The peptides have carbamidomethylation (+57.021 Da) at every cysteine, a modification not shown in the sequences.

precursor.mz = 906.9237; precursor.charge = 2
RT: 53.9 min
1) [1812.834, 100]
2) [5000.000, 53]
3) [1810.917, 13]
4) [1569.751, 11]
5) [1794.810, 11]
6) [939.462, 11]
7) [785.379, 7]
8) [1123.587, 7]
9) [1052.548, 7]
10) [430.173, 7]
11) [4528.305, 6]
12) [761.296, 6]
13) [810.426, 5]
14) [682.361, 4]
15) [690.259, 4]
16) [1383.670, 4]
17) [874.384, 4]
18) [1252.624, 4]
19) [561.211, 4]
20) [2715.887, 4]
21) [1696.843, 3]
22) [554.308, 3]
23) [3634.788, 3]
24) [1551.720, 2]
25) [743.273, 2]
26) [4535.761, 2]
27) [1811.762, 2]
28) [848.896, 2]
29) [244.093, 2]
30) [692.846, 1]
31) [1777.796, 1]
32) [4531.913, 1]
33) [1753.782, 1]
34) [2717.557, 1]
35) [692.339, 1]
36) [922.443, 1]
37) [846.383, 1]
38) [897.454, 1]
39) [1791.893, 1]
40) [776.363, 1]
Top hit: NEWMEAIEQQHLER
ID confidence: 99%
Modifications: none
Molecular formula: C77H117N23O26S
Error: +3.7 ppm
Matched intensity: 65%
Bonds covered: 9 of 13
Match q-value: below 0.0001
Observed mass: 1811.833 Da
Residues the ladder does not order: N1-E2, H11-R14
Fragment annotation: precursor (1812.834) | y12 (1569.751) | y7 (939.462) | y12++ (785.379) | y9 (1123.587) | y8 (1052.548) | b3 (430.173) | b6 (761.296) | y6 (810.426) | y5 (682.361) | b5 (690.259) | y11 (1383.670) | b7 (874.384) | y10 (1252.624) | b4 (561.211) | y4 (554.308) | y12-H2O (1551.720) | b6-H2O (743.273) | b2 (244.093) | y11++ 13C (692.846) | y11++ (692.339) | y7-NH3 (922.443) | a7 (846.383) | y12-H2O++ (776.363)

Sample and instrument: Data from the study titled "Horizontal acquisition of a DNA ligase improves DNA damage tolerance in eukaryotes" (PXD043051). Material from Adineta vaga was analysed. Conditions of this sample: material: whole animal soluble protein extract. Protein cleavage by trypsin. Spectra from timsTOF Pro.